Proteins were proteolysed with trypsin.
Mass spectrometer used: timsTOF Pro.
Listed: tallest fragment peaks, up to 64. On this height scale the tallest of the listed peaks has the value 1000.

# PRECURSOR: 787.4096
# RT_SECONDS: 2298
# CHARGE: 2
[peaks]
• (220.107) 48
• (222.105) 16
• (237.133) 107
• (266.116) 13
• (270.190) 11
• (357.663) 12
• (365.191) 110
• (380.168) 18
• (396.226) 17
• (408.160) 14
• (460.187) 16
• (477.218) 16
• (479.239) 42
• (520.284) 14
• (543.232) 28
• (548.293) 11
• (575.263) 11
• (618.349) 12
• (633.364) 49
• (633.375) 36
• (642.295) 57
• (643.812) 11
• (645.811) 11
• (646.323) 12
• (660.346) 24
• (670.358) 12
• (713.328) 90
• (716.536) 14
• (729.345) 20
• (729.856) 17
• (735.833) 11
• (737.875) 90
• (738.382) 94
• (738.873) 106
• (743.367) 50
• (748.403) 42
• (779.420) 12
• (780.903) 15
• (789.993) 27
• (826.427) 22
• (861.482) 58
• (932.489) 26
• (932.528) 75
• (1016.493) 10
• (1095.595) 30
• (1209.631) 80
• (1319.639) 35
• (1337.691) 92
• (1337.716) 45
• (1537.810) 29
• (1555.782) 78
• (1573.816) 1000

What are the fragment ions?
237.133 b2, 270.190 y2-H2O, 365.191 b3, 380.168 internal HQN, 479.239 b4, 520.284 y4, 543.232 internal HQNY, 548.293 y9++, 633.375 y5, 642.295 b5, 643.812 b11++, 660.346 y11-H2O++, 713.328 b6, 737.875 y12++, 738.382 y12++ 13C, 748.403 y6, 826.427 b7, 861.482 y7, 932.528 y8, 1095.595 y9, 1209.631 y10, 1337.691 y11, 1573.816 prec

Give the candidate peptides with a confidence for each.
- VHQNYALDLMTLR, probability 0.99

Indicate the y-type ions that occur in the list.
y4, y5, y6, y7, y8, y9, y10, y11 and y12.